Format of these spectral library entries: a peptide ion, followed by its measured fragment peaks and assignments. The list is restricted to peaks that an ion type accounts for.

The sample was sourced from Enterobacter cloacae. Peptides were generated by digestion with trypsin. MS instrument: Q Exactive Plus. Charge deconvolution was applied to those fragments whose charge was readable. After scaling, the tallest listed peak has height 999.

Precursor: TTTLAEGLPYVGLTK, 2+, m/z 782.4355
- 129.1027 | 77 y(1)-H2O
- 130.0869 | 66 y(1)-NH3
- 136.0762 | 211 imm Y
- 147.1126 | 51 y(1)
- 157.0970 | 38 int VG
- 175.1075 | 55 a(2)
- 185.0928 | 158 b(2)-H2O
- 185.1282 | 36 int LA
- 187.1447 | 165 int TL-CO
- 197.1290 | 59 int TL-H2O
- 201.0867 | 37 int AE
- 203.1033 | 88 b(2)
- 215.1395 | 104 int TL
- 233.1295 | 296 int PY-CO
- 248.1611 | 75 y(2)
- 261.1237 | 169 int PY
- 268.1656 | 41 int GLP
- 286.1406 | 482 b(3)-H2O
- 286.1749 | 58 int TLA
- 304.1530 | 78 b(3)
- 360.1918 | 72 int PYV
- 399.2267 | 101 b(4)-H2O
- 418.2681 | 270 y(4)
- 470.2639 | 52 b(5)-H2O
- 488.2667 | 39 b(5)
- 517.3369 | 139 y(5)
- 530.2997 | 92 y(10)-NH3 2+
- 631.3491 | 55 int PYVGLT
- 777.4534 | 999 y(7)
- 890.5430 | 115 y(8)
- 947.5566 | 287 y(9)
- 1058.5874 | 47 y(10)-H2O
- 1076.6052 | 412 y(10)
- 1147.6414 | 627 y(11)
- 1260.7306 | 65 y(12)
Certainty: 99%